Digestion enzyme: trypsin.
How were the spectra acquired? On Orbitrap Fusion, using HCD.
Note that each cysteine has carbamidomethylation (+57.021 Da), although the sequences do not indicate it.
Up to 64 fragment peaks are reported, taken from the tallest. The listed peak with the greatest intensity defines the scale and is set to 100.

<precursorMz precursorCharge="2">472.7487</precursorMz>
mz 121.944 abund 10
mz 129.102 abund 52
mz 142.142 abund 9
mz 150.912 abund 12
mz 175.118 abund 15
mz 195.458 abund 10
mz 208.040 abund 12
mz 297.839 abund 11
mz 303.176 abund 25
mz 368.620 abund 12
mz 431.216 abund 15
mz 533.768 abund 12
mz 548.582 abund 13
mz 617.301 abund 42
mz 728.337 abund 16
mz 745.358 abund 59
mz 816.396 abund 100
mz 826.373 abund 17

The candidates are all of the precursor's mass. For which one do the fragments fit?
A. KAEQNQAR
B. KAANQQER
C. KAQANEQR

KAQANEQR, choice C.

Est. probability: 0.99
Fragment matches: 175.118 is y1; 303.176 is y2; 617.301 is y5; 728.337 is y6-NH3; 745.358 is y6; 816.396 is y7